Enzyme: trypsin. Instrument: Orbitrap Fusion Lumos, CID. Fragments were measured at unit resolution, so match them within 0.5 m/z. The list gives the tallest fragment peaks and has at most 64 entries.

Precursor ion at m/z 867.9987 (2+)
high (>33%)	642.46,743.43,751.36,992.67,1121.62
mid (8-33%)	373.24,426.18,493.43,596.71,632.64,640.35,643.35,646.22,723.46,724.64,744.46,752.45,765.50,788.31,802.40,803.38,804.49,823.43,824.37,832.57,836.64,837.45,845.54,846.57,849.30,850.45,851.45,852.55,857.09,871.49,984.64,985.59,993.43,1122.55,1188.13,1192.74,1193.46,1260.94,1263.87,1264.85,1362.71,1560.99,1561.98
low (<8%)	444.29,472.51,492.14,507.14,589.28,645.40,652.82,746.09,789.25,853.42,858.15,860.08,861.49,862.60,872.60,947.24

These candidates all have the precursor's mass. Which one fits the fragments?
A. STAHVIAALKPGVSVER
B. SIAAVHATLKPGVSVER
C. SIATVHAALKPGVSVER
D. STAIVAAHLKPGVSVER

D = STAIVAAHLKPGVSVER. A count of matched b and y ions gives 9 for A, 9 for B, 14 for C and 17 for D.

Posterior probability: 0.99
Ion assignments: 589.28 y5, 743.43 y7 +PG, 871.49 y8 +K, 984.64 y9 +L, 1121.62 y10 +H, 1192.74 y11 +A, 1263.87 y12 +A, 632.64 y12++, 1362.71 y13 +V, 373.24 b4, 751.36 b8, 992.67 b10 +LK, 1560.99 b16, 846.57 b9-H2O, 444.29 a5, 723.46 a8, 744.46 y7 13C, 752.45 b8 13C, 872.60 y8 13C, 985.59 y9 13C, 1122.55 y10 13C, 1561.98 b16 13C